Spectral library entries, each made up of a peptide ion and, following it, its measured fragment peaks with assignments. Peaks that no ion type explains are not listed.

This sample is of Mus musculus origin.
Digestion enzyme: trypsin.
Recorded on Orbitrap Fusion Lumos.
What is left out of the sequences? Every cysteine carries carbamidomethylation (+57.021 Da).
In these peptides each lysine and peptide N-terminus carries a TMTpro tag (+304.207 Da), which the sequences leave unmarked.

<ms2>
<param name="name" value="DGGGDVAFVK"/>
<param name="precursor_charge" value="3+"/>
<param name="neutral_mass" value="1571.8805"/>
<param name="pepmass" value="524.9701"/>
<mz_values>120.081 191.119 219.115 305.216 420.244 451.322 477.264 516.281 550.391 573.299 591.307 688.328 697.459 706.336 768.499 777.410 805.403 848.443 876.444</mz_values>
<intensity_values>597 65 29 81 57 460 40 10 249 13 85 11 94 999 23 26 195 17 175</intensity_values>
<assignment>"imm. F" "int AF-CO" "int AF" "intact tag" "b1" "y1" "b2" "b3-H2O" "y2" "b4-H2O" "b4" "b5-H2O" "y3" "b5" "y4" "a6" "b6" "a7" "b7"</assignment>
</ms2>
How sure: secure, 99%

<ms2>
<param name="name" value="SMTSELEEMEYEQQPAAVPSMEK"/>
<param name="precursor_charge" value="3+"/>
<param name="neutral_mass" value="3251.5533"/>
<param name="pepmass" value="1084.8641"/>
<mz_values>101.071 102.055 104.053 136.076 141.103 169.098 233.097 240.099 240.135 243.135 257.126 258.108 259.093 261.092 265.120 275.104 293.114 305.216 339.205 372.179 390.133 392.249 448.249 451.322 523.290 580.367 624.338 693.362 798.440 812.415 822.403 840.413 877.480 895.492 953.497 994.561 1065.599 1082.542 1183.586 1211.584 1233.689 1342.629 1343.627 1471.672 1472.668</mz_values>
<intensity_values>70 108 74 176 70 183 34 184 342 73 85 46 101 100 81 34 106 56 69 45 32 87 41 213 80 140 133 41 105 47 49 570 44 999 283 89 53 244 31 288 128 68 74 89 111</intensity_values>
<assignment>"imm. Q" "imm. E" "imm. M" "imm. Y" "int PA-CO" "int PA" "int MT" "int EQ-H2O" "int PAA" "int EL" "int QQ" "int EQ" "int EE" "int EM" "int EY-CO" "int EY-H2O" "int EY" "intact tag" "int PAAV" "int ELE" "int EEM" "b1" "y5 2+" "y1" "b2" "y2" "b3" "b4-H2O" "y4" "a5" "b5-H2O" "b5" "y5-H2O" "y5" "b6" "y6" "y7" "b7" "a8" "b8" "y9" "b9" "b9 M+1" "b10" "b10 M+1"</assignment>
</ms2>
How sure: secure, 99%

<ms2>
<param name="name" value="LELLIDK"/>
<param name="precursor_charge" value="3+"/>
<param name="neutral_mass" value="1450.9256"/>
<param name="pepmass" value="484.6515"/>
<mz_values>418.301 451.322 547.343 566.351 632.439 660.430 773.508</mz_values>
<intensity_values>241 414 966 473 192 999 261</intensity_values>
<assignment>"b1" "y1" "b2" "y2" "a3" "b3" "b4"</assignment>
</ms2>
How sure: secure, 99%

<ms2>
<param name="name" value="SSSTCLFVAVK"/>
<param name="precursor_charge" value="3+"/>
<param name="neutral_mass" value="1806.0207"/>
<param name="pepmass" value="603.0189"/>
<mz_values>120.081 305.215 364.251 451.321 550.394 566.320 621.425 649.358 708.399 799.394 827.385 940.476</mz_values>
<intensity_values>999 464 83 693 129 87 178 107 86 103 206 136</intensity_values>
<assignment>"imm. F" "intact tag" "a1" "y1" "y2" "b3" "y3" "b4-H2O" "y10 2+" "a5" "b5" "b6"</assignment>
</ms2>
How sure: secure, 99%

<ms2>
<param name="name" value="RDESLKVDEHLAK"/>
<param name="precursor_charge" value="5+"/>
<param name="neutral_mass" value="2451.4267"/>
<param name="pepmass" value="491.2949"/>
<mz_values>102.055 110.072 249.099 267.110 288.676 305.217 353.200 446.610 451.323 479.631 517.974 522.359 560.988 606.676 635.446 660.897 775.398 776.459 840.979</mz_values>
<intensity_values>43 999 55 76 23 104 25 60 293 41 585 487 373 62 133 27 32 71 44</intensity_values>
<assignment>"imm. E" "imm. H" "int EH-H2O" "int EH" "b2 2+" "intact tag" "b3 2+" "b6 3+" "y1" "b7 3+" "b8 3+" "y2" "b9 3+" "b10 3+" "y3" "b6-NH3 2+" "b4-NH3" "b8 2+" "b9 2+"</assignment>
</ms2>
How sure: secure, 99%

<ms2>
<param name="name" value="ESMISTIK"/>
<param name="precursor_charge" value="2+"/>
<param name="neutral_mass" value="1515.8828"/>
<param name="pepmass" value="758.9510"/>
<mz_values>305.215 406.263 434.260 451.322 521.292 564.408 624.341 634.324 652.330 665.453 737.425 752.491 765.413 852.451 865.580 935.490 953.500 1048.568 1066.574 1083.644</mz_values>
<intensity_values>392 141 488 999 479 280 253 166 847 193 150 555 683 388 108 371 252 185 178 191</intensity_values>
<assignment>"intact tag" "a1" "b1" "y1" "b2" "y2" "a3" "b3-H2O" "b3" "y3" "a4" "y4" "b4" "b5" "y5" "b6-H2O" "b6" "b7-H2O" "b7" "y7"</assignment>
</ms2>
How sure: secure, 99%